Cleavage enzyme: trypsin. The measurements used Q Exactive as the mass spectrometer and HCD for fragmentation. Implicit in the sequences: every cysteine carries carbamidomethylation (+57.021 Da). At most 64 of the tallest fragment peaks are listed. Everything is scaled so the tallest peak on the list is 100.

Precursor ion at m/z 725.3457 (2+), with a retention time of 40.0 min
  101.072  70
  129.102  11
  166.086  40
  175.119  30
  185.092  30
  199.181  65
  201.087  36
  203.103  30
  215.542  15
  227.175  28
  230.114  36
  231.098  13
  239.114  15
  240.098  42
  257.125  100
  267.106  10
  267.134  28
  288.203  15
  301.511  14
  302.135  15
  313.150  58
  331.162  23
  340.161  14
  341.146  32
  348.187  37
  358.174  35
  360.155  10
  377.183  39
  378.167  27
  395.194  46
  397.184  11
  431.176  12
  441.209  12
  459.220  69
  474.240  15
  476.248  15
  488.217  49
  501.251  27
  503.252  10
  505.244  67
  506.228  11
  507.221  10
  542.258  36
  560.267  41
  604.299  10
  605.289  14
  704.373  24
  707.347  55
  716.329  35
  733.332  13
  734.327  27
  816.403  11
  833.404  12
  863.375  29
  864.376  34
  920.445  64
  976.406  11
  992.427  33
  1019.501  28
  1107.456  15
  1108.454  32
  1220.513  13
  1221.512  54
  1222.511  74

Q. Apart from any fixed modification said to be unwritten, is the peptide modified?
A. No, there is none to report.

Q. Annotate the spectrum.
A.
  101.072 imm Q
  175.119 y1
  203.103 a2
  231.098 b2
  302.135 b3
  431.176 b4
  501.251 y10-H2O^2
  704.373 y7
  716.329 precursor-H2O^2
  833.404 y8
  920.445 y9
  1019.501 y10

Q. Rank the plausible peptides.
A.
1. TEAEVSEGQSSAVR - 99%

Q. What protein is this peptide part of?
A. RNA-binding protein 34 (RBM34, A0A8V0Y6A1, Gallus gallus), residues 64 to 77.

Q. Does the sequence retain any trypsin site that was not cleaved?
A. No site was missed.

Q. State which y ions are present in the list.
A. y1, y7, y8, y9 and y10.

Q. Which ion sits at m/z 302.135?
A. The signal at m/z 302.135 corresponds to b3, namely the first 3 residues (TEA), charge 1+.